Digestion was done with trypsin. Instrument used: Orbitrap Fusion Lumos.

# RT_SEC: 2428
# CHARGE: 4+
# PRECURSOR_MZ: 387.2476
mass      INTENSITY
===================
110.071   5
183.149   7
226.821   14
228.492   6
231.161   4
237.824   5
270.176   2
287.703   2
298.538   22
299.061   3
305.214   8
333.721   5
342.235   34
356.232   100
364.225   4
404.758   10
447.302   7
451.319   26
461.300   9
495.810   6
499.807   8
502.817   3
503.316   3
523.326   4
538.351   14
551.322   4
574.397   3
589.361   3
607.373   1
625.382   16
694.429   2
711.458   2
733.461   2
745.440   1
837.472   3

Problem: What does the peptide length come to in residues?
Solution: Residues: 8.

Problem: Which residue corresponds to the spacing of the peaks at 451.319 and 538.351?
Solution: The difference is 87.032, which corresponds to serine (S), residue mass 87.032.

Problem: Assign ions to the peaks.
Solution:
m/z 451.319: y1 +K[+304.2071]
m/z 538.351: y2 +S
m/z 625.382: y3 +S
m/z 231.161: b1++ +[+304.2071]-R
m/z 574.397: b2 +L
m/z 287.703: b2++
m/z 711.458: b3 +H
m/z 356.232: b3++
m/z 237.824: b3+++
m/z 404.758: b4++ +P
m/z 270.176: b4+++
m/z 461.300: b5++ +L
m/z 607.373: y3-H2O
m/z 694.429: b3-NH3
m/z 495.810: b6-H2O++
m/z 110.071: imm. H
m/z 305.214: whole tag

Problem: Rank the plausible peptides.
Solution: [+304.2071]-RLHPLSSK[+304.2071] - 99%